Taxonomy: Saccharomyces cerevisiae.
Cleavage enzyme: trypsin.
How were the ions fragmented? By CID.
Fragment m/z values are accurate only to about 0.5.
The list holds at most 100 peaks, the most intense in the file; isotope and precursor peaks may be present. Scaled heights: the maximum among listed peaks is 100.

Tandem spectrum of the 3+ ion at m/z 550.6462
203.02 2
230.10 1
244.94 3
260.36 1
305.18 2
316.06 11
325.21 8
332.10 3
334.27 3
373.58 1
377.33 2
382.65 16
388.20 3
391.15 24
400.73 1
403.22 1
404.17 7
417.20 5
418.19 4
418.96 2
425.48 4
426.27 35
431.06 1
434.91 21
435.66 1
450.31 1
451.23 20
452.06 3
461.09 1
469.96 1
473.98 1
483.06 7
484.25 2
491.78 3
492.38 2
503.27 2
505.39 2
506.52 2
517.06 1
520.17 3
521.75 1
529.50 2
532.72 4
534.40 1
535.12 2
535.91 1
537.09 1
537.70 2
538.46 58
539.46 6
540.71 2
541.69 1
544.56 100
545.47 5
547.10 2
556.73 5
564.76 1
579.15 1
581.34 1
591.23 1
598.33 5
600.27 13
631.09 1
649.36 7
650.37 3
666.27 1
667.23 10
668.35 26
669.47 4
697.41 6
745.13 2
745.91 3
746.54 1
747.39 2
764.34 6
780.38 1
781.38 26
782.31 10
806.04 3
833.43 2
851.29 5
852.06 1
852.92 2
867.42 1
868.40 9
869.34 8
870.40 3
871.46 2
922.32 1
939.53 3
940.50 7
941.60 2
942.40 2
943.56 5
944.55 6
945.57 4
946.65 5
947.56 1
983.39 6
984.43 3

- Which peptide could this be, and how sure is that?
  (itraq8)-ISYISDESK(itraq8), probability 99%

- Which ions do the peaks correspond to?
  [(391.15, "b4(2+)"), (434.91, "b5(2+)"), (451.23, "y1"), (452.06, "y1 iso1"), (491.78, "y6(2+)"), (538.46, "y2"), (539.46, "y2 iso1"), (544.56, "parent-H2O(3+)"), (556.73, "b7(2+)"), (600.27, "b8(2+)"), (649.36, "y3-H2O"), (650.37, "y3-H2O iso1"), (667.23, "y3"), (668.35, "b3"), (669.47, "b3 iso1"), (781.38, "b4"), (868.40, "b5"), (983.39, "b6"), (984.43, "b6 iso1")]

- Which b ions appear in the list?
  b3, b4, b5, b6, b7 and b8.

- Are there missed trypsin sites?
  None were missed.